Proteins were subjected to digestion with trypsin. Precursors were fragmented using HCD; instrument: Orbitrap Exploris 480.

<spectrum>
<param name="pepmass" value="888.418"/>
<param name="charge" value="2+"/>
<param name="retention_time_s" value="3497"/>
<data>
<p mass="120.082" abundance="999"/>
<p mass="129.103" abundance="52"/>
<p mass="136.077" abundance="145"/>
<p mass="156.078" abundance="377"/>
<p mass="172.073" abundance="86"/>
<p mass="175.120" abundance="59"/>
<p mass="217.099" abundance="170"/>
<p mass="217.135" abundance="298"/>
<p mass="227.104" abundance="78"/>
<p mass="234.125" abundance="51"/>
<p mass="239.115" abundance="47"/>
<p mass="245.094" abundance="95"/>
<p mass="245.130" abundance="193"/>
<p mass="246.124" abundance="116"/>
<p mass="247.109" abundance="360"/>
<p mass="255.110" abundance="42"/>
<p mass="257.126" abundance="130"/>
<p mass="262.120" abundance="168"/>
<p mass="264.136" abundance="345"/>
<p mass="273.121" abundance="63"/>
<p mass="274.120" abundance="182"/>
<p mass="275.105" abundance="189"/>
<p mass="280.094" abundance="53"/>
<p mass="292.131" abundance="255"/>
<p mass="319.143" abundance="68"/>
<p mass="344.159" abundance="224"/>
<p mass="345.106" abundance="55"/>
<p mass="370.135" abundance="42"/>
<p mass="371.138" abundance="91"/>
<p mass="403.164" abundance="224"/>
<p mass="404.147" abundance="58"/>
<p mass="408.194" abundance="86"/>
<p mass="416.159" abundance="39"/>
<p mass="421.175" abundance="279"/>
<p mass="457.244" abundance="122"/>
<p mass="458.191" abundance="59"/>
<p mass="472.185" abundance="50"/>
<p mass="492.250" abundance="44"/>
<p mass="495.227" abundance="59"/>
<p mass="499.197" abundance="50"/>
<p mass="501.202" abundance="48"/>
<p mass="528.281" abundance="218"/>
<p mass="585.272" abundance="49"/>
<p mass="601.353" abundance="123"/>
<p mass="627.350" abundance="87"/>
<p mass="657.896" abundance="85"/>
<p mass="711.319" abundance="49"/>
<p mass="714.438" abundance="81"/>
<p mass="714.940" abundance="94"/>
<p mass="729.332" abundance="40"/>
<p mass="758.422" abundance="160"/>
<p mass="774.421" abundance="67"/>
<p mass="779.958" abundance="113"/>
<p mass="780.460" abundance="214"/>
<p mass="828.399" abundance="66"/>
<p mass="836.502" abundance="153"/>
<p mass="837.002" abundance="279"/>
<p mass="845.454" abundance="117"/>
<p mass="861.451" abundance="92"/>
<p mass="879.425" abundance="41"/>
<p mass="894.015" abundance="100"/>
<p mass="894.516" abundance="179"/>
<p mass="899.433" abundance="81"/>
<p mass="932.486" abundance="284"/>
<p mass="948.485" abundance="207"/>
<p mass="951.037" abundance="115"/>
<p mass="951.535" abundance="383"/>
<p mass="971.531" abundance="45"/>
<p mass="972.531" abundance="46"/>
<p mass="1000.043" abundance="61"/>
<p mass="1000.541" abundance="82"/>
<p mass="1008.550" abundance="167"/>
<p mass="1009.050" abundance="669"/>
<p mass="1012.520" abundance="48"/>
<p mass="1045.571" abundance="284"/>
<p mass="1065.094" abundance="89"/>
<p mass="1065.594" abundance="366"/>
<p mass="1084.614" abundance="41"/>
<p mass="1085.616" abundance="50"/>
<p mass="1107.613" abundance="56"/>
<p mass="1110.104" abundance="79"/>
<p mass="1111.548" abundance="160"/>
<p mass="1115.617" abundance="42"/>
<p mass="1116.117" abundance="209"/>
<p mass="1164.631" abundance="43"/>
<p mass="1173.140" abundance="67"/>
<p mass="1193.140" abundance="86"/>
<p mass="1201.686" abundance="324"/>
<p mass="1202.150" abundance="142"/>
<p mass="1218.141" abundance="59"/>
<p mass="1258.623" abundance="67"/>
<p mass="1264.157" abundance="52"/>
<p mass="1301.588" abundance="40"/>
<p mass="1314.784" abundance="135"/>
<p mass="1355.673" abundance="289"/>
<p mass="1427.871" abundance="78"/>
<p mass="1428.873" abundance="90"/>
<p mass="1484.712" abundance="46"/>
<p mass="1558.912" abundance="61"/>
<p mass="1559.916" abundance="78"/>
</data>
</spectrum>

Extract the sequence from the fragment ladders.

The 2+ precursor ion, m/z 888.418, has neutral mass 1774.821 Da.

The y ladder begins at 19.018 (water plus a proton) and is read from the C-terminus:
y1 156.078: +137.060 = H
y2 257.126: +101.048 = T
y3 344.159: +87.033 = S
y4 457.244: +113.085 = L/I
y5 528.281: +71.037 = A
y6 627.350: +99.069 = V
y7 774.421: +147.071 = F
y8 861.451: +87.030 = S
y9 948.485: +87.034 = S
y10 1111.548: +163.063 = Y
y11 1258.623: +147.075 = F
y12 1355.673: +97.050 = P
y13 1484.712: +129.039 = E
Step from the final y ion to the whole peptide (MH+): 291.12 = a gap (could be Q + Y, in either order)

b fragments, read from the N-terminus, starting with one proton (1.007):
b2 292.131: +291.124 = a gap (could be Q + Y, in either order)
b3 421.175: +129.044 = E

Partial sequence: {291.124}EPFYSSFVALSTH. Mass does not tell L from I, so L stands for either.

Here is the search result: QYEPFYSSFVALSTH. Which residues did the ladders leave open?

The gap of 291.124 is QY, calculated 291.122.
Whole peptide: calculated 1774.820 Da, measured 1774.821.

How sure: confident
Assigned peaks: imm F at 120.082, imm Y at 136.077, y1 at 156.078, y2-H2O at 239.115, y2 at 257.126, a2 at 264.136, b2-H2O at 274.120, b2-NH3 at 275.105, b2 at 292.131, y3 at 344.159, b3-H2O at 403.164, b3-NH3 at 404.147, PFY internal at 408.194, b3 at 421.175, y4 at 457.244, PFYS internal at 495.227, b4-NH3 at 501.202, y5 at 528.281, y6 at 627.350, PFYSSF internal at 729.332, y7 at 774.421, y8 at 861.451, parent-H2O++ at 879.425, y9 at 948.485, y10 at 1111.548, y11 at 1258.623, b11-H2O at 1301.588, y12 at 1355.673, y13 at 1484.712